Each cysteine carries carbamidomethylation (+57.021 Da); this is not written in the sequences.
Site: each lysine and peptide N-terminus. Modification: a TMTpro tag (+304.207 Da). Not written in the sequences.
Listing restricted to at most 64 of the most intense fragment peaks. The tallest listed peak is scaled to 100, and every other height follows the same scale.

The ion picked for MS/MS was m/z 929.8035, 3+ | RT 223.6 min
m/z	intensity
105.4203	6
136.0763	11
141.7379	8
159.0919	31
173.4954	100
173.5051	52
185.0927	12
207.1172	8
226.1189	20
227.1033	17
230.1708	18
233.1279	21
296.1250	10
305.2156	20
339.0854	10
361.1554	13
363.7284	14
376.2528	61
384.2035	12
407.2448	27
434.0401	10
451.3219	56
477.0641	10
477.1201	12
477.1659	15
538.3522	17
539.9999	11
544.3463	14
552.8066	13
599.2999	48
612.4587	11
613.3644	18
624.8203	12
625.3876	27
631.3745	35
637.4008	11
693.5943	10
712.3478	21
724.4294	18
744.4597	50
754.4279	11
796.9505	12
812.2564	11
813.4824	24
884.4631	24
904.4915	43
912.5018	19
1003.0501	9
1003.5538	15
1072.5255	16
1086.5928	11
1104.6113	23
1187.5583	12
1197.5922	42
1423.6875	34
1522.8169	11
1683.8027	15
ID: APASLCVTPYPEPSECSWK
ID confidence: secure
Molecular formula: C112[13C]14H193N25[15N]4O37S2 | Monoisotopic mass: 2786.3905 Da | Precursor mass error: -0.6 ppm | Matched intensity: 53% | Bond coverage: 13 of 18 | From protein: Valine--tRNA ligase (Vars1, Q9Z1Q9) | Order not shown by the fragments: P2-A3, P9-Y10, P11-E12, P13-E15
Labelled peaks: Imm-Y at 136.08; Imm-W at 159.09; internal PS at 185.09; internal PE at 227.10; tag ion at 305.22; internal SLC at 361.16; b(1)+ at 376.25; y(1)+ at 451.32; b(3)+ at 544.35; y(7)++ at 599.30; b(4)-H2O+ at 613.36; b(4)+ at 631.37; y(2)+ at 637.40; y(9)++ at 712.35; y(3)+ at 724.43; b(5)+ at 744.46; y(4)+ at 884.46; b(6)+ at 904.49; b(7)+ at 1003.55; b(8)-H2O+ at 1086.59; b(8)+ at 1104.61; y(7)+ at 1197.59; y(9)+ at 1423.69; y(11)+ at 1683.80

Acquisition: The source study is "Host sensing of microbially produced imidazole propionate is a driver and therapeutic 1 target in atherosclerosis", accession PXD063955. Origin (species): Mus musculus. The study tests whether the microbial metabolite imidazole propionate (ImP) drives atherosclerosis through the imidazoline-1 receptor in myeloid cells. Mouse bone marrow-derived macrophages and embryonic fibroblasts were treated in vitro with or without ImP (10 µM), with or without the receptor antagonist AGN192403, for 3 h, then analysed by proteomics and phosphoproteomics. Proteins were cut into peptides with trypsin. The instrument in this experiment was Orbitrap Fusion; ions were fragmented by HCD.